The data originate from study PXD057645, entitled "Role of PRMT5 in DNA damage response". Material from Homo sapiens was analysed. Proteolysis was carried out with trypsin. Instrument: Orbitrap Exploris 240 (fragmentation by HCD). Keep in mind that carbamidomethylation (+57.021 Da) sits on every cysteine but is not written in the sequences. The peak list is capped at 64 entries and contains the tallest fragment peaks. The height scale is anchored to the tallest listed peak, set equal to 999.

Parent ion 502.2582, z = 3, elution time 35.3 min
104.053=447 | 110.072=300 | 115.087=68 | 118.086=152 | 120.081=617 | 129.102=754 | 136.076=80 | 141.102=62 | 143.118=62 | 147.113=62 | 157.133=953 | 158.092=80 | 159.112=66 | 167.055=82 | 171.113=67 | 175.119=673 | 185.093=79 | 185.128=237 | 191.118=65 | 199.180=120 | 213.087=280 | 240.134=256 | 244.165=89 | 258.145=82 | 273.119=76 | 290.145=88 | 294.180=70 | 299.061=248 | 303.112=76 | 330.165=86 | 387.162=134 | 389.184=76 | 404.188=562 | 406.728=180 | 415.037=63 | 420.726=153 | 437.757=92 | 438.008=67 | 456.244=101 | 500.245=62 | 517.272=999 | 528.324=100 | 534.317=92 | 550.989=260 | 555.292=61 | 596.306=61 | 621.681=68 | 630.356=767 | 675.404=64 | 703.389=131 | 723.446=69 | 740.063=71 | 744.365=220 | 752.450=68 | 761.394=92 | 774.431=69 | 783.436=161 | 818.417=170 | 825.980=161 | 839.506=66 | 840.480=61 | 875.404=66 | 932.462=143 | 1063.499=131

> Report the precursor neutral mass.
It comes to 1503.753 Da, via (m/z − 1.00728) × 3.

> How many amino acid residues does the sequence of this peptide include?
It contains 13 residues.

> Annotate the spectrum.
{"y1 +R": 175.119, "y2 +D": 290.145, "y3 +N": 404.188, "y4 +L": 517.272, "y5 +L": 630.356, "y6 +M": 761.394, "y7 +G": 818.417, "y8 +N": 932.462, "y9 +M": 1063.499, "y10^2+ +K": 596.306, "b2 +AI": 185.128, "b7": 744.365, "b8 +M": 875.404, "y1-NH3": 158.092, "y2-NH3": 273.119, "y3-NH3": 387.162, "y4-NH3": 500.245, "b5-H2O": 555.292, "a2": 157.133, "int. EK-H2O": 240.134, "int. EK": 258.145, "int. MNG": 303.112, "int. EKM": 389.184, "int. LLND": 456.244, "immonium M": 104.053}

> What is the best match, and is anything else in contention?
{"AIEKMNGMLLNDR": "99%"}

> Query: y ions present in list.
y1, y2, y3, y4, y5, y6, y7, y8, y9 and y10.

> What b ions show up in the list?
b2, b7 and b8.